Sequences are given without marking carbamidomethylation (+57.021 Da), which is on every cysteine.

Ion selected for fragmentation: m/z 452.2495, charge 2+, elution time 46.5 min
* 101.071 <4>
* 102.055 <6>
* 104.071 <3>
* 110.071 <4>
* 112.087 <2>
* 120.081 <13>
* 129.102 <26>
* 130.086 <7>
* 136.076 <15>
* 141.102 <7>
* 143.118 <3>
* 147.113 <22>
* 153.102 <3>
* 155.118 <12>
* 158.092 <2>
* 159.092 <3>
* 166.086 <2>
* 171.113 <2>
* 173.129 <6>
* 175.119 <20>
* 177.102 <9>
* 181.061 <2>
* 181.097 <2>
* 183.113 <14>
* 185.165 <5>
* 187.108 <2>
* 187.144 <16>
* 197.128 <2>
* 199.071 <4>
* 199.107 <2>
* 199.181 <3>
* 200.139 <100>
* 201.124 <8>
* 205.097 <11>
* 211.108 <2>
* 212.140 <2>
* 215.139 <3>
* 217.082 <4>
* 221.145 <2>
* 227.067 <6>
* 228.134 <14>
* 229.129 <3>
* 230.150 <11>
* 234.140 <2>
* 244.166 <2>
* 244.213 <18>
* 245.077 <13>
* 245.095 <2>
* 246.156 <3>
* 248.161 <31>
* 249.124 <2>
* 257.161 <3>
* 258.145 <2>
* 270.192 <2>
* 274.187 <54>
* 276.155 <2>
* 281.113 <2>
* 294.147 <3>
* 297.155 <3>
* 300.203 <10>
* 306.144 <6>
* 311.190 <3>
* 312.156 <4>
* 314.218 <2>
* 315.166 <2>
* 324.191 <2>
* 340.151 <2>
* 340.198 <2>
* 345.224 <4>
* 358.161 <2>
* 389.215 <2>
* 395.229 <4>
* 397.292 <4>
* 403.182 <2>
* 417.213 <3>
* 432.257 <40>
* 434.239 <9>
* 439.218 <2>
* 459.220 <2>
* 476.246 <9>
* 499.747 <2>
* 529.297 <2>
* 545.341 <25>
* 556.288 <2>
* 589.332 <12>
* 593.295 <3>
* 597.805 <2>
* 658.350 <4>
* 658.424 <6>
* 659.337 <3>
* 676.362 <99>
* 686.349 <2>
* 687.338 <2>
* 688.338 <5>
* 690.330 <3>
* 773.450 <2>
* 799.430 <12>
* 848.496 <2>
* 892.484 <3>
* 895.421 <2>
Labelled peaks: imm R-NH3 (112.09), y(1)-NH3 (158.09), y(1) (175.12), a(2) (200.14), b(2)-NH3 (211.11), b(2) (228.13), y(2)-NH3 (257.16), y(2) (274.19), b(3)-H2O (297.16), b(3) (315.17), y(3) (389.22), y(7)++ (395.23), internal-SLSD (403.18), y(4)-NH3 (459.22), y(4) (476.25), y(5) (589.33), y(6)-H2O (658.35), y(6)-NH3 (659.34), y(6) (676.36)
Candidate: NISLSDVR
Estimated confidence: 99%
Next best: none found
PTMs: none | Formula: C37H66N12O14 | Calculated mass: 902.4821 Da | Explained intensity: 40% | Bond coverage: 7 of 7 | Order not shown by the fragments: none

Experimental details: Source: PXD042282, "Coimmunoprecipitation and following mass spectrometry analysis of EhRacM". Source organism: Entamoeba histolytica HM-1:IMSS. Recorded for this sample: strain: HM-1:IMSS; material: trophozoites; genotype: empty vector (pEhEx-HA mock); treatment: DSP crosslinking; medium: BIS medium; extract: anti-HA co-immunoprecipitation eluate. Protease for the digest: trypsin. The instrument used was Orbitrap Fusion Lumos.